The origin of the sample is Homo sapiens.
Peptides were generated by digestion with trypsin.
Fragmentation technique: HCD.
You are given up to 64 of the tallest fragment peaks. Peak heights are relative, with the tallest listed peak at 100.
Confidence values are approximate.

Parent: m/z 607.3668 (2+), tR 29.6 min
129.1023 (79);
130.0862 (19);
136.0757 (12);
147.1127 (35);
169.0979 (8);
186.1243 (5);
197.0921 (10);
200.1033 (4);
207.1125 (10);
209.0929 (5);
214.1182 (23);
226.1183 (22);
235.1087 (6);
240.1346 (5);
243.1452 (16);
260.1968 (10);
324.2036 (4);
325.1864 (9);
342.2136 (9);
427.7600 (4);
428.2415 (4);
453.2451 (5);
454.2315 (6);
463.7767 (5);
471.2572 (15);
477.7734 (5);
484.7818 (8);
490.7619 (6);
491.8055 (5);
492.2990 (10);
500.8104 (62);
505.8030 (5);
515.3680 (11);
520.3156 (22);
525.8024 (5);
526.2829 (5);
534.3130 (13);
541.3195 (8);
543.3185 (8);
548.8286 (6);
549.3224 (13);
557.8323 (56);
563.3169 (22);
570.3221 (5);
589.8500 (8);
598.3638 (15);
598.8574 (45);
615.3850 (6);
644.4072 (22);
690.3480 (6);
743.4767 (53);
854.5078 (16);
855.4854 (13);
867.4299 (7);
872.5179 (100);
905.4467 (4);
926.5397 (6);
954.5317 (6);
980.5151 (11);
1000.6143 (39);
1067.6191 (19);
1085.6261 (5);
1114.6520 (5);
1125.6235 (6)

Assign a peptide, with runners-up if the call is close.
VNKEVERVLK
Conf.: 99%
Competing matches: none

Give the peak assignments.
147.1127 (y1 +K) | 260.1968 (y2 +L) | 515.3680 (y4 +RV) | 644.4072 (y5 +E) | 743.4767 (y6 +V) | 872.5179 (y7 +E) | 1000.6143 (y8 +K) | 500.8104 (y8++) | 1114.6520 (y9 +N) | 557.8323 (y9++) | 214.1182 (b2 +VN) | 342.2136 (b3 +K) | 471.2572 (b4 +E) | 570.3221 (b5 +V) | 428.2415 (b7++ +ER) | 954.5317 (b8 +V) | 477.7734 (b8++) | 1067.6191 (b9 +L) | 534.3130 (b9++) | 129.1023 (y1-H2O) | 130.0862 (y1-NH3) | 854.5078 (y7-H2O) | 427.7600 (y7-H2O++) | 491.8055 (y8-H2O++) | 492.2990 (y8-NH3++) | 548.8286 (y9-H2O++) | 549.3224 (y9-NH3++) | 197.0921 (b2-NH3) | 324.2036 (b3-H2O) | 325.1864 (b3-NH3) | 453.2451 (b4-H2O) | 454.2315 (b4-NH3) | 525.8024 (b9-NH3++) | 186.1243 (a2) | 926.5397 (a8) | 598.3638 (precursor-H2O++) | 598.8574 (precursor-NH3++) | 243.1452 (int. NK)

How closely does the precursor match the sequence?
Error in ppm: 0.0 (calculated m/z 607.3668).

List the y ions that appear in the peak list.
y1, y2, y4, y5, y6, y7, y8 and y9.

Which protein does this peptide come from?
Glutamine amidotransferase-like class 1 domain-containing protein 3, mitochondrial (GATD3, P0DPI2), residues 155 to 164.

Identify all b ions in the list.
b2, b3, b4, b5, b7, b8 and b9.